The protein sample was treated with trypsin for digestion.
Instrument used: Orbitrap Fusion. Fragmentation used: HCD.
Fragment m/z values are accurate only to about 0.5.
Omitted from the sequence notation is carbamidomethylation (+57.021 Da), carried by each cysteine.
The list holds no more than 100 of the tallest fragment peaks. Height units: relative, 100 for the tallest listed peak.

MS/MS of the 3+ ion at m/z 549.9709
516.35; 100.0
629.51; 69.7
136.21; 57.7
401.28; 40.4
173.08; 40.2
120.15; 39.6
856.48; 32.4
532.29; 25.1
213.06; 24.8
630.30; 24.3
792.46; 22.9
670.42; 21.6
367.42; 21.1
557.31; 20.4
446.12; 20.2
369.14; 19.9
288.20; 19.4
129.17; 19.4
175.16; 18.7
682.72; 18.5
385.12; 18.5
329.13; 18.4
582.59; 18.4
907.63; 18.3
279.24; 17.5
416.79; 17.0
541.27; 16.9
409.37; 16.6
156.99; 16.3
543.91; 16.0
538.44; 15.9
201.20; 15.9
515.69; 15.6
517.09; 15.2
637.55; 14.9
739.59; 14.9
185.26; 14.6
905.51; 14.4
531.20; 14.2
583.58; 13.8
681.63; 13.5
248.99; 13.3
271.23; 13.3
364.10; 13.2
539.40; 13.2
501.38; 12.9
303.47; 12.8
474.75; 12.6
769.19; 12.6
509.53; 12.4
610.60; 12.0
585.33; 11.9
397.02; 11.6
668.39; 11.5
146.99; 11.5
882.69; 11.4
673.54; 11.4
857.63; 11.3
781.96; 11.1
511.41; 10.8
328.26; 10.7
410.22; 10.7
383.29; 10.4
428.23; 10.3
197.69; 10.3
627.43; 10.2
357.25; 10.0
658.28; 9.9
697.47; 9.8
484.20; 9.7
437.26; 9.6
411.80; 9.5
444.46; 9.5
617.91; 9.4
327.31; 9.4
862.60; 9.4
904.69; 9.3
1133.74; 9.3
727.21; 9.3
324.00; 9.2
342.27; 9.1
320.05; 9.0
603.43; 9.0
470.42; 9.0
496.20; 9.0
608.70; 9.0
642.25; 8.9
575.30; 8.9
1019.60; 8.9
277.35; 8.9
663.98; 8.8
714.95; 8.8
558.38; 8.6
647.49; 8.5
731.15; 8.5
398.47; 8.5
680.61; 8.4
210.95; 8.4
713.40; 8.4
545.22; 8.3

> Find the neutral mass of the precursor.
In daltons, 1646.891, from (m/z − 1.00728) × 3.

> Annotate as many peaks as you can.
y1 +R (175.16) | y2 +L (288.20) | y3 +I (401.28) | y4 +D (516.35) | y5 +L (629.51) | y6 +Y (792.46) | y11 2+ (668.39) | b4 (428.23) | b5 +E (557.31) | b5 2+ (279.24) | b6 +I (670.42) | b8 +AD (856.48) | b9 +Y (1019.60) | y2-NH3 (271.23) | y3-H2O (383.29) | immonium Y (136.21) | b5 isotope (558.38) | b8 isotope (857.63)

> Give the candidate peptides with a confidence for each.
KLADEIADYLDILR (99%)

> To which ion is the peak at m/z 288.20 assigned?
You are looking at y2 at m/z 288.20, which corresponds to the last 2 residues (LR), charge 1+.

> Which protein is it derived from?
DNA gyrase subunit A (gyrA, A0A1P8QMZ6), residues 482 to 495.